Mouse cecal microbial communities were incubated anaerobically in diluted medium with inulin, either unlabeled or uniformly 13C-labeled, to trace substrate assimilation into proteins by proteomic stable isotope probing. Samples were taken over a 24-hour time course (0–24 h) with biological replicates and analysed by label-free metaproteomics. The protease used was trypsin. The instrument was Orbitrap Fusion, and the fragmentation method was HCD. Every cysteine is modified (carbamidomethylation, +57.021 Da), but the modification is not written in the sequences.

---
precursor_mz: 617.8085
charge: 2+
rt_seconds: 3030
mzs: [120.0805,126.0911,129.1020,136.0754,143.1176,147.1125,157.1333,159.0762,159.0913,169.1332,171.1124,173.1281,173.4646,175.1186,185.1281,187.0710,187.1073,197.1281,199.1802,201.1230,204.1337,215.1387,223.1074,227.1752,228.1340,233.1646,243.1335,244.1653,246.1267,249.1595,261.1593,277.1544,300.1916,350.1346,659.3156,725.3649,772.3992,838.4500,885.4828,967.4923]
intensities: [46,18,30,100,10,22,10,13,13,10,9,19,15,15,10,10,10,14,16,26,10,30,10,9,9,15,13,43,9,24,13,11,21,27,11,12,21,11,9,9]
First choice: GEYIINWDPK (prob. 99%)
Formula: C58H83N13O17
Share of listed intensity explained: 41%
Bond coverage: 6 of 9
Neutral mass: 1233.602 Da
Residues the ladder does not order: G1-E2, N6-D8
Labelled peaks: 129.1020 (y1-H2O); 136.0754 (immonium Y); 147.1125 (y1); 159.0762 (a2); 159.0913 (immonium W); 187.0710 (b2); 244.1653 (y2); 350.1346 (b3); 659.3156 (y5); 772.3992 (y6); 885.4828 (y7)